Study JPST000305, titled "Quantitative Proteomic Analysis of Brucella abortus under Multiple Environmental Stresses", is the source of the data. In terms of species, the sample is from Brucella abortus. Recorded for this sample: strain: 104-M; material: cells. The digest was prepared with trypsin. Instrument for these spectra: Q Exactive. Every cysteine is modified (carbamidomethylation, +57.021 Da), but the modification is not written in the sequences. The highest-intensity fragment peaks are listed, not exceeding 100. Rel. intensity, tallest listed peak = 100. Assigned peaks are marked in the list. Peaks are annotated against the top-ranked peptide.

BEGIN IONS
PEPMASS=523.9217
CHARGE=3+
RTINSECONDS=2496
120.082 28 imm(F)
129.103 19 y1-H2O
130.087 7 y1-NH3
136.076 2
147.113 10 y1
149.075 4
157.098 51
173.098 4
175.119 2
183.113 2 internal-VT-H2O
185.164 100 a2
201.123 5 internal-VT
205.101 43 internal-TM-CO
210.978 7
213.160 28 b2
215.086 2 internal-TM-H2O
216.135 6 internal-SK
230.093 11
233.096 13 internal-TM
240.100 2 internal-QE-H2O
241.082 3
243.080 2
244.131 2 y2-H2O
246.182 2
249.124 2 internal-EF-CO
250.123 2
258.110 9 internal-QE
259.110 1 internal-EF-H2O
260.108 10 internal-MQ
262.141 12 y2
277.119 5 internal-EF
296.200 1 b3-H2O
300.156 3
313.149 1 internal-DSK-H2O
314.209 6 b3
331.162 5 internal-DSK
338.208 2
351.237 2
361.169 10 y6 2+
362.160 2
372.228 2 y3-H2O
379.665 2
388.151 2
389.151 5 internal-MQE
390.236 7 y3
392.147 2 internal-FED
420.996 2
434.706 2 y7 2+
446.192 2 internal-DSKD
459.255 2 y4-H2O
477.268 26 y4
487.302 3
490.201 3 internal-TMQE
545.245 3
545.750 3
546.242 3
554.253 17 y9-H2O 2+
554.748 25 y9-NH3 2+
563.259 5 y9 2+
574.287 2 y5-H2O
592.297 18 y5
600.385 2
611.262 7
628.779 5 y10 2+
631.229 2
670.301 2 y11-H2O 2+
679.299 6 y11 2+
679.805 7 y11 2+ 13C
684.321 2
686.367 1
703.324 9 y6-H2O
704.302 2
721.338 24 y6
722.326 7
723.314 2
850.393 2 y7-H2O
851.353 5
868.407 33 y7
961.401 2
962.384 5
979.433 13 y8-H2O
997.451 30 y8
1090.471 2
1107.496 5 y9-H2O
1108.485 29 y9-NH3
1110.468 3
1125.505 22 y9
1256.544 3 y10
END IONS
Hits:
  LVTMQEFEDSKDK, very high
Elemental formula: C67H108N16O25S; Calculated monoisotopic mass: 1568.7392 Da; Precursor error: +2.6 ppm; Cleavages seen: 11 of 12; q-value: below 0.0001; Neutral mass: 1568.743 Da; Order not shown by the fragments: L1-V2